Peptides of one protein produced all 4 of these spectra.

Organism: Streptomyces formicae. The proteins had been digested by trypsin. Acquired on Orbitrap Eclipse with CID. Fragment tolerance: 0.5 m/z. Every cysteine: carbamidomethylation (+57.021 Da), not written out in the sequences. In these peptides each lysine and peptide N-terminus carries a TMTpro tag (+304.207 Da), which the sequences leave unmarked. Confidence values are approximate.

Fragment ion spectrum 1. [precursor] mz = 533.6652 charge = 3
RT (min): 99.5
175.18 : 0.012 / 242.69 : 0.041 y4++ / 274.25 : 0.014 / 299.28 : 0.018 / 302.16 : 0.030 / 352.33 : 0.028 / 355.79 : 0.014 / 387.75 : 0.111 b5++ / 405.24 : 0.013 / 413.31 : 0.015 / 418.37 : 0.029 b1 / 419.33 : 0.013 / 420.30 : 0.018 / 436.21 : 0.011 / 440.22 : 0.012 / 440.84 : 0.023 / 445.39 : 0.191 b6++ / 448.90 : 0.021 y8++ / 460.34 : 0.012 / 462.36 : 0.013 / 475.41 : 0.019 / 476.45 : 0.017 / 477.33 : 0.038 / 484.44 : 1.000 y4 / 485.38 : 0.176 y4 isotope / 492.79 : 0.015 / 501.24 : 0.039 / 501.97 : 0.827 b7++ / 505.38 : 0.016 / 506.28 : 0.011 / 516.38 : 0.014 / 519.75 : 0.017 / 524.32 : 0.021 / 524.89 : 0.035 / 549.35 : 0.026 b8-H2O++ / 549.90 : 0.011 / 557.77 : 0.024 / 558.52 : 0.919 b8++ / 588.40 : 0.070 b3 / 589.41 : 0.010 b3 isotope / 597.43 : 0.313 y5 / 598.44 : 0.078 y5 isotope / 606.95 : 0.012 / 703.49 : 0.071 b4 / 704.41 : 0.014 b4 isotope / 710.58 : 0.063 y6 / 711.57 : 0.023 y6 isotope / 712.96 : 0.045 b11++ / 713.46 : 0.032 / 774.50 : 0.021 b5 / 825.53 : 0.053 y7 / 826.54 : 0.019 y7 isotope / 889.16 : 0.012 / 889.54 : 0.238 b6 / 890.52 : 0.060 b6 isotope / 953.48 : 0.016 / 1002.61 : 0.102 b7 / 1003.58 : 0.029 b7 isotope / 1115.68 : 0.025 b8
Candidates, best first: {"LGIDADLLPLVR": "very high, 99%"}

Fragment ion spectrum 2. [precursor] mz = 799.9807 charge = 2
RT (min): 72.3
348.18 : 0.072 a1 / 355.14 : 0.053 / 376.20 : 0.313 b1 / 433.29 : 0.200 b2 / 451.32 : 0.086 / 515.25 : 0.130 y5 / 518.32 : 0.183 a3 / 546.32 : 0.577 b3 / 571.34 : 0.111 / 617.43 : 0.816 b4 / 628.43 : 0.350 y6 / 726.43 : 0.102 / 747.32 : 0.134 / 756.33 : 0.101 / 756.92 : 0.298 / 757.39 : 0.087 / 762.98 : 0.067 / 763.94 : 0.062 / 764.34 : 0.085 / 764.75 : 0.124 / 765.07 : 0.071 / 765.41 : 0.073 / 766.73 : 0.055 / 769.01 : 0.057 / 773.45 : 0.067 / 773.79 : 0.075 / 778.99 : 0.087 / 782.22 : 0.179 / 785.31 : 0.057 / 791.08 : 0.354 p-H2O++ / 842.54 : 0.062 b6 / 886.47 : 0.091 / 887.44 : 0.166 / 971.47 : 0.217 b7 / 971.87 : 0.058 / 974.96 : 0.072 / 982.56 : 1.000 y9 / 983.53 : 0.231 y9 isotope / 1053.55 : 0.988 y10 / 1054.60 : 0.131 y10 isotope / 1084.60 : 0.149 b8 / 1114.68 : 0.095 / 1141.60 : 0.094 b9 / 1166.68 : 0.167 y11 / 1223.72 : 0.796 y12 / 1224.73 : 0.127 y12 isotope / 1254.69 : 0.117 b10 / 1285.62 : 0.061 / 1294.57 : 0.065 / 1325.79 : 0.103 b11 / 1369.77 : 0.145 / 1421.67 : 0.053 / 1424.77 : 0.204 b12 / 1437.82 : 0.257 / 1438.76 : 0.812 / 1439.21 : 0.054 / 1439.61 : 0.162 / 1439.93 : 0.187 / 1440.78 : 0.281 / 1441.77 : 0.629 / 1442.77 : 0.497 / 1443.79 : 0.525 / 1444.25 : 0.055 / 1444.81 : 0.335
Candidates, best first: {"AGIAPQEIGIAVR": "very high, 99%"}

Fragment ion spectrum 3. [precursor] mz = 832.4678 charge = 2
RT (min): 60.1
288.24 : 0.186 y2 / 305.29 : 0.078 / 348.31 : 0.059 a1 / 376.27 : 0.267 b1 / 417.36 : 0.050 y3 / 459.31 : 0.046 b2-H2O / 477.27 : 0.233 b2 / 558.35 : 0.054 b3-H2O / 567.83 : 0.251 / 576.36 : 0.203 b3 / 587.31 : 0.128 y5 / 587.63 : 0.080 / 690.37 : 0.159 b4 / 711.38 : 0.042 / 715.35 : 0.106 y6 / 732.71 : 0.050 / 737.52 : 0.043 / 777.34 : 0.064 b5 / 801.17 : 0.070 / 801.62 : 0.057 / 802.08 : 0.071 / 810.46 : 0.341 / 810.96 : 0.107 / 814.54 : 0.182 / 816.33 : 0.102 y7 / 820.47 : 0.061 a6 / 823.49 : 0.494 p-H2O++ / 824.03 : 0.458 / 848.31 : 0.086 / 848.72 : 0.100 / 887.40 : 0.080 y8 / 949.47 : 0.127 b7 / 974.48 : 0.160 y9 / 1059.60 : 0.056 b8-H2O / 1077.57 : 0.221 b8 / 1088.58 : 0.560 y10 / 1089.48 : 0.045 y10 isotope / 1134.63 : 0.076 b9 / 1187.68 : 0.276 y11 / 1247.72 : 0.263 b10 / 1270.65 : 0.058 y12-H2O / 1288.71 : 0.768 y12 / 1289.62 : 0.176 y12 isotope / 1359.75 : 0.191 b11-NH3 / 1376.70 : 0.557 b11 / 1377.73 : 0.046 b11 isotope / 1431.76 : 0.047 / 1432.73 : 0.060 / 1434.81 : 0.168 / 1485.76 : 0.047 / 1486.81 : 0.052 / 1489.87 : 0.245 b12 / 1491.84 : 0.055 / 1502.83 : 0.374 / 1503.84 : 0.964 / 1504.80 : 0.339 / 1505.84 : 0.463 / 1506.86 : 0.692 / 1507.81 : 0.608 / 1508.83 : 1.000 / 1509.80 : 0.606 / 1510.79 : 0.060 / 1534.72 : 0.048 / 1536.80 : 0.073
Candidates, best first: {"ATVNSATQGIELR": "very high, 99%"}

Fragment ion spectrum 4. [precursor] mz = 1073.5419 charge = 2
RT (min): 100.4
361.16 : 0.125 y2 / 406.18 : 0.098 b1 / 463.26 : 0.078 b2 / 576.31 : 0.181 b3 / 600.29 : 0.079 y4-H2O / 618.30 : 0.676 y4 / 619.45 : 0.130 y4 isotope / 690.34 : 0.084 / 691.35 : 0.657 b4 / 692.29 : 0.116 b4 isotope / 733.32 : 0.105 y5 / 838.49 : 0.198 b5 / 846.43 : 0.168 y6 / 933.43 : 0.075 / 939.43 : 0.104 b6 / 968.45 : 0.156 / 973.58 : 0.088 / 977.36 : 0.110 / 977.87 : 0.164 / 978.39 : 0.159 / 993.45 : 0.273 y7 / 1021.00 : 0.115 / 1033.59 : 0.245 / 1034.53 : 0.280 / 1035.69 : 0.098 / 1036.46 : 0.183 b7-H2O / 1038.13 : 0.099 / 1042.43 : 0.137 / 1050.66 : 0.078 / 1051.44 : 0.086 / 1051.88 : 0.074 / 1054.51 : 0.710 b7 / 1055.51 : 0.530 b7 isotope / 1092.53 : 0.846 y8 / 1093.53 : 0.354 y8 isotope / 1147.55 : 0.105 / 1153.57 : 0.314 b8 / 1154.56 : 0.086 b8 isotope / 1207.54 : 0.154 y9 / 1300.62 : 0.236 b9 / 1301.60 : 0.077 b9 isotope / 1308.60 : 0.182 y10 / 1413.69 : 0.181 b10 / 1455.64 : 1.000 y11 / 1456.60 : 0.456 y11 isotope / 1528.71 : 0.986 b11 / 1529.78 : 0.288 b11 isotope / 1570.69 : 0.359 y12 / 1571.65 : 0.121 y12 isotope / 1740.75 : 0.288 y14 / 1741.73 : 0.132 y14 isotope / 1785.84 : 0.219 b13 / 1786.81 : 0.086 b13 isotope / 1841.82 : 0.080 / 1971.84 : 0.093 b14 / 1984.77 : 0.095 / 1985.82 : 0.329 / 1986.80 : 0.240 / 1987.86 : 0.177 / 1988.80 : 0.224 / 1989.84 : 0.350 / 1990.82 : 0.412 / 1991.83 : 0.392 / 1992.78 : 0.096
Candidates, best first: {"TGIDFTDVFLDQEWR": "very high, 99%"}

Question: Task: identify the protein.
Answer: DNA 3'-5' helicase (KY5_6030c, A0A291QHL9).

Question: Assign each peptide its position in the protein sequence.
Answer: ATVNSATQGIELR (95-107), LGIDADLLPLVR (142-153), TGIDFTDVFLDQEWR (383-397), AGIAPQEIGIAVR (601-613).

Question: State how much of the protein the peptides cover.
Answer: They account for 53 of the protein's 727 residues (7%).